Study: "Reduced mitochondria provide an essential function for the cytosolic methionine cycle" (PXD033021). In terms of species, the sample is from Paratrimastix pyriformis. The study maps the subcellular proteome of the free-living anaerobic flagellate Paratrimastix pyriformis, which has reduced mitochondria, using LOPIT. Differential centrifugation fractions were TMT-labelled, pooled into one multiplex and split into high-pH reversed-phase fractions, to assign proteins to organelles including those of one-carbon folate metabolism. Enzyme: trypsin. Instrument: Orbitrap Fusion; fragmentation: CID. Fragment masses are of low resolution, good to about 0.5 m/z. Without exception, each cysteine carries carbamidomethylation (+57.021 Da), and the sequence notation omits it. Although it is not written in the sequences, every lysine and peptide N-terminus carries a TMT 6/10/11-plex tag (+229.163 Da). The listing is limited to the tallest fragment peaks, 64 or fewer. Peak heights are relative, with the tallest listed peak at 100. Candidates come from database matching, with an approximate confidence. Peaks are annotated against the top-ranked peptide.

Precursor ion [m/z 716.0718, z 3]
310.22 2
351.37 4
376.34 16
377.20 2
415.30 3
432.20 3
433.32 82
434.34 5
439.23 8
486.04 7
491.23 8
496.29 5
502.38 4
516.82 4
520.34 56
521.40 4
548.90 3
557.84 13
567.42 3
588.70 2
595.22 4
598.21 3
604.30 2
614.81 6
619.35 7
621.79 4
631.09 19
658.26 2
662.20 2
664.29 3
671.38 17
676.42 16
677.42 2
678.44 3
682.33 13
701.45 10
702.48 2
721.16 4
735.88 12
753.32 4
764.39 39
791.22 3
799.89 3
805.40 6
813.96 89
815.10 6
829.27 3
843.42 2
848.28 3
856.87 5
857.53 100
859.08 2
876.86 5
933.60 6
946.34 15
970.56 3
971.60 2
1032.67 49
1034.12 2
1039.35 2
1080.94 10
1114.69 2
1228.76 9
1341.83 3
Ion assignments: y1 +K (376.34), y2 +G (433.32), y3 +S (520.34), y4 +V (619.35), y5 +G (676.42), y6 +E (805.40), y9 +PVI (1114.69), y9^2+ (557.84), b7 (933.60), b8 +V (1032.67), b8^2+ (516.82), b10 +PV (1228.76), b11 +I (1341.83), b11^2+ (671.38), b12^2+ +E (735.88), b13^2+ +G (764.39), b14^2+ +V (813.96), b15^2+ +S (857.53), y2-H2O (415.30), y3-H2O (502.38), y1 isotope (377.20), y2 isotope (434.34), y3 isotope (521.40), y5 isotope (677.42)
Proposed sequence: ASIDTTDVPVIEGVSGK
Chance of being right: 99%
Competing matches: -
Mods: only the fixed ones
Cleavages seen: 9 of 16
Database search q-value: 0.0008
Protein match: Tenascin (PAPYR_951, A0ABQ8UT77)
Taxon: Paratrimastix pyriformis
Observed mass: 2145.194 Da
Residues the ladder does not order: A1-D7, P9-V10